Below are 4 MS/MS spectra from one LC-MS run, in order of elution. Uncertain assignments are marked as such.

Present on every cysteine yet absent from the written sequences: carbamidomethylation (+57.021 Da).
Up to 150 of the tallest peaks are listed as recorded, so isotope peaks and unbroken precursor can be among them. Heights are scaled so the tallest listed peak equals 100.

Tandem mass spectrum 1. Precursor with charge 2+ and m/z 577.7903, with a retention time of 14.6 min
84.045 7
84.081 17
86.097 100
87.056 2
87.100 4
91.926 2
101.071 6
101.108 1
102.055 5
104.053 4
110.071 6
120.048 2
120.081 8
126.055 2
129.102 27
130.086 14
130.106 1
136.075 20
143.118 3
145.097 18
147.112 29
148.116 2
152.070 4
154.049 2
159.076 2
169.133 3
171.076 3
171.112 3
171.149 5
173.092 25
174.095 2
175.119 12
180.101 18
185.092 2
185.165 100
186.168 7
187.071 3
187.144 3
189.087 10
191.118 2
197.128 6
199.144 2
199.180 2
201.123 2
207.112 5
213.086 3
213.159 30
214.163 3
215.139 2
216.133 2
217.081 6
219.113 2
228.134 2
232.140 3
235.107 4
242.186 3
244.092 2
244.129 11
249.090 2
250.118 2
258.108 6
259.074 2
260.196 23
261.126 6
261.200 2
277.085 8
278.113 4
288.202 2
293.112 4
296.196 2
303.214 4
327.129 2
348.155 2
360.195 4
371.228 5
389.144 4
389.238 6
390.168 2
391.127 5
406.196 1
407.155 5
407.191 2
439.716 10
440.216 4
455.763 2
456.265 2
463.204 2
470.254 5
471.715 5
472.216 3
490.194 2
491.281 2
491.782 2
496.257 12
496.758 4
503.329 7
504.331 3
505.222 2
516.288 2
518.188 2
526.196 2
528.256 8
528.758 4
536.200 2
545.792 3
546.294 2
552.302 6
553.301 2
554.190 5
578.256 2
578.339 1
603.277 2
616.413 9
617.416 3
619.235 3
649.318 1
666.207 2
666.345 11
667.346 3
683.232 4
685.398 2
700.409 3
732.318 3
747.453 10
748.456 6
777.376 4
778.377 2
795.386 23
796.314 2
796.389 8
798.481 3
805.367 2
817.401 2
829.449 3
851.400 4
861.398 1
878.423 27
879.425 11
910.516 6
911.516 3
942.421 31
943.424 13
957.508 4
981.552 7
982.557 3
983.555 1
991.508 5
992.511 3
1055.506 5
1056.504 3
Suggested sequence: no confident match
Precursor neutral mass: 1153.566 Da
Several fragments fit a peptide of similar m/z: TAAYMISIKR, charge 2, m/z 577.32; its peaks: 173.092 is b2, 175.119 is y1, 244.129 is b3, 303.214 is y2, 407.191 is b4, 503.329 is y4, 616.413 is y5, 747.453 is y6, 910.516 is y7, 981.552 is y8

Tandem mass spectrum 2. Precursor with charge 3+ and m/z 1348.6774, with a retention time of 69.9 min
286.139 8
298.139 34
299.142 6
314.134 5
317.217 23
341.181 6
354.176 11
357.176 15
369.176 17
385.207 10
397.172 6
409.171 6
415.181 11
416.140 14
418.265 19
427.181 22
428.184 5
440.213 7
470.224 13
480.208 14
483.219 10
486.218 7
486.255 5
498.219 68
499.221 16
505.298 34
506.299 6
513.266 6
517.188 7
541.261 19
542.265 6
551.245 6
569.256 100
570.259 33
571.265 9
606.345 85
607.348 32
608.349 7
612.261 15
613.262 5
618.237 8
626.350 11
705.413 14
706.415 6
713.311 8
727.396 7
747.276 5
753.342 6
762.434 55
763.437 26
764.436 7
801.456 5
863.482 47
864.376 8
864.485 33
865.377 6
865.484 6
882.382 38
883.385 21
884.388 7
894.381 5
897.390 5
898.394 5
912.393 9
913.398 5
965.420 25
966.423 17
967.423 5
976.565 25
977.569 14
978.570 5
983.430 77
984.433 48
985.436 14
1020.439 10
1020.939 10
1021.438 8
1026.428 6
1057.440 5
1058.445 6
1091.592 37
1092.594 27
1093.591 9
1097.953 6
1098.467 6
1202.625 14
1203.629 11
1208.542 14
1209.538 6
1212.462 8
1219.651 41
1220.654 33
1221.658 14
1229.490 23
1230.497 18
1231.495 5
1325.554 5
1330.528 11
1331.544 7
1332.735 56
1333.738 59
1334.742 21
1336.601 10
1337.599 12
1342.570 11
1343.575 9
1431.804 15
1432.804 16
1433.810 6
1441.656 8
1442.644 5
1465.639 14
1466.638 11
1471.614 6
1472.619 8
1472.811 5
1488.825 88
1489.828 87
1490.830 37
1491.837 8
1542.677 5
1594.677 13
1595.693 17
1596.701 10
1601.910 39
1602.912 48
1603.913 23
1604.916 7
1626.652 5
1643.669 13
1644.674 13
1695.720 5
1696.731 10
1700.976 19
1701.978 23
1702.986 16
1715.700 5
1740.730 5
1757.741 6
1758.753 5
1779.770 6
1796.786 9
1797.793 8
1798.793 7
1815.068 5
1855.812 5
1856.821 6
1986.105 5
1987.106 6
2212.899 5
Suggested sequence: no confident match
Precursor neutral mass: 4043.010 Da

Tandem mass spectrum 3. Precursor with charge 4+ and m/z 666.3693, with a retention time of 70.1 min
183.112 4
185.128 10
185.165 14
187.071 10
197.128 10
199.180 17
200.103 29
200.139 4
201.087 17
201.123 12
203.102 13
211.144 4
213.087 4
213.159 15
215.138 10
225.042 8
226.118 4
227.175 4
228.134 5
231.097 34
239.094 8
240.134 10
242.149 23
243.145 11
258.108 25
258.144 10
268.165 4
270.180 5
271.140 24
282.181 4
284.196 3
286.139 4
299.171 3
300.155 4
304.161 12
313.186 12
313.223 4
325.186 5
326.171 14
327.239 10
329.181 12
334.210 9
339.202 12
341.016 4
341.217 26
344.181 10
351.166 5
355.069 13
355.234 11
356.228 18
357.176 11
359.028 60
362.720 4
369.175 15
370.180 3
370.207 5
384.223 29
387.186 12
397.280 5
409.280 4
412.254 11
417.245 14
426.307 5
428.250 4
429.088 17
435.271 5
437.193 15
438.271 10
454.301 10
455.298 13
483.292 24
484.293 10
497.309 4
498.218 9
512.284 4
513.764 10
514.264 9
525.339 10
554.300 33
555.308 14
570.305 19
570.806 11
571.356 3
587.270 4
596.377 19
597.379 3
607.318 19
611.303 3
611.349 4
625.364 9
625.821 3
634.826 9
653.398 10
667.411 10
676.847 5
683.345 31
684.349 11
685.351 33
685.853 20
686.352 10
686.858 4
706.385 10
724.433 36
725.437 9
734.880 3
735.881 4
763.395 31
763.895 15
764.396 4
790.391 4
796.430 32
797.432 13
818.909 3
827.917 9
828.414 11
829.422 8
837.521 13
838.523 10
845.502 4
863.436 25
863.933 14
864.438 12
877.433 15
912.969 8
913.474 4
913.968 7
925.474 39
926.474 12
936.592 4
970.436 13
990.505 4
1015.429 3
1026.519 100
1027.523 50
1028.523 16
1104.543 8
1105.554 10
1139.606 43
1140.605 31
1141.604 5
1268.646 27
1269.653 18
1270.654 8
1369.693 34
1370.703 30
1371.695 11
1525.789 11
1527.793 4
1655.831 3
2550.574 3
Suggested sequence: none found
Precursor neutral mass: 2661.448 Da
Several fragments fit a peptide of similar m/z: AGAALVLAGLVAEGVTEITEIEHIER, charge 4, m/z 666.12; its peaks: 200.103 is b3, 271.140 is b4, 304.161 is y2, 384.223 is b5, 417.245 is y3, 483.292 is b6, 596.377 is b7, 667.411 is b8, 683.345 is y5, 724.433 is b9, 796.430 is y6, 837.521 is b10, 925.474 is y7, 936.592 is b11, 1026.519 is y8, 1139.606 is y9, 1268.646 is y10, 1369.693 is y11, 1525.789 is y13

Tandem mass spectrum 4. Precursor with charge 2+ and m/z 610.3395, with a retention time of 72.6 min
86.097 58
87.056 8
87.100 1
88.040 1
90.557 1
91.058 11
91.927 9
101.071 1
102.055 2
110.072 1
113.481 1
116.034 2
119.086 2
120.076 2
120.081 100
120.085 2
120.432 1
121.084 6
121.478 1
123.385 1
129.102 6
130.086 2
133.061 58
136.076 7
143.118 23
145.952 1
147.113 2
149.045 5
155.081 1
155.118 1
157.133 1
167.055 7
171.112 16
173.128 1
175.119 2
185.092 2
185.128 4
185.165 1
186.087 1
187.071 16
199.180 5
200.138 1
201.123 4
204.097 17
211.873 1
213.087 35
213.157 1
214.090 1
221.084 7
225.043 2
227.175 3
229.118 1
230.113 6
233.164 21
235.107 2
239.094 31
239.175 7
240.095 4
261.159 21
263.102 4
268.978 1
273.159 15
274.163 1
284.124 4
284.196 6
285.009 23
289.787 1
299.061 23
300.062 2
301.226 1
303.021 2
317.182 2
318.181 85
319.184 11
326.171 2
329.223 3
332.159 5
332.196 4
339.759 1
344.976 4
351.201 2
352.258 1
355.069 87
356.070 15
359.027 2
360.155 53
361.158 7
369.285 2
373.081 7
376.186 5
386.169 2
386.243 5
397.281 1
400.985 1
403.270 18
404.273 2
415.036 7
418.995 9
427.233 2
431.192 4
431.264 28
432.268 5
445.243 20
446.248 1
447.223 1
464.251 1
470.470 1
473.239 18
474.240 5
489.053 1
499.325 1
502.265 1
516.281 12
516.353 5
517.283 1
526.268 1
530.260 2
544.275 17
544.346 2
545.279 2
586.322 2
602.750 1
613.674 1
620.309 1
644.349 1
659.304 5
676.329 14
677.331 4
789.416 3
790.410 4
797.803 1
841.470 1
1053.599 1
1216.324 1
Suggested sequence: no peptide assigned
Precursor neutral mass: 1218.664 Da

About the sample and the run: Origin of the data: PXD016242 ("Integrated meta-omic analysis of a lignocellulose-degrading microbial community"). The sample: organism: SEM1b microbial consortium (Ruminiclostridium thermocellum, Coprothermobacter proteolyticus, Methanothermobacter thermautotrophicus and others); material: cells from culture; medium: spruce cellulose medium; time: 18 h. Cleavage enzyme: trypsin. For these measurements the instrument was Q Exactive and fragmentation was done by HCD.